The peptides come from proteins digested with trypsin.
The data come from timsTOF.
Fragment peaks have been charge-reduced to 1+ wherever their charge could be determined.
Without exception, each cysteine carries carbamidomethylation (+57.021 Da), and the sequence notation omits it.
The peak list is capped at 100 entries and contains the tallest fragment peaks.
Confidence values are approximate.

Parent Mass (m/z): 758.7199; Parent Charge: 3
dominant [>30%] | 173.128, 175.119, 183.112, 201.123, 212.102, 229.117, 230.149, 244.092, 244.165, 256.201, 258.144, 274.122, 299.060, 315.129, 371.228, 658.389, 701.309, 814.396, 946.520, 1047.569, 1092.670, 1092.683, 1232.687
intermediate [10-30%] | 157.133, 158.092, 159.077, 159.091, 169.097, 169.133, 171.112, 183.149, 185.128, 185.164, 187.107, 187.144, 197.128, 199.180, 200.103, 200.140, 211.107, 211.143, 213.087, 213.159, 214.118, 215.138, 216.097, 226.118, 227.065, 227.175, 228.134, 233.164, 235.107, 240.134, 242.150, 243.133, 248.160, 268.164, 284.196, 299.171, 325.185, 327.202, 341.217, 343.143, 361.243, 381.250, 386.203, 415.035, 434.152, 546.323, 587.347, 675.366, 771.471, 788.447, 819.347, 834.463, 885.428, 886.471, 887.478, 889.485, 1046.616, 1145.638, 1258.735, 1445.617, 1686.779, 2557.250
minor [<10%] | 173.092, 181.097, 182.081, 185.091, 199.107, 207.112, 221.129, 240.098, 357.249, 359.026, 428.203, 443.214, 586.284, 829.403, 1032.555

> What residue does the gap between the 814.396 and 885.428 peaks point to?
The match is alanine (A): gap 71.032, residue mass 71.037.

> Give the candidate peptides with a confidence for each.
1. LCCPVALAQDVTGTLENALTK (almost certain)

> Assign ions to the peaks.
230.149 = y(2)-H2O | 240.134 = internal VTG-H2O | 248.160 = y(2) | 258.144 = internal VTG | 268.164 = internal PVA | 274.122 = b(2) | 284.196 = internal VAL | 299.171 = internal NAL | 315.129 = internal AQD | 361.243 = y(3) | 381.250 = internal PVAL | 434.152 = b(3) | 546.323 = y(5) | 675.366 = y(6) | 701.309 = b(6) | 788.447 = y(7) | 814.396 = b(7) | 885.428 = b(8) | 889.485 = y(8) | 946.520 = y(9) | 1047.569 = y(10)

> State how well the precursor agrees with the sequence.
Calculation gives m/z 758.7205, hence an error of -0.7 ppm.

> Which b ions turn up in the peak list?
b2, b3, b6, b7 and b8.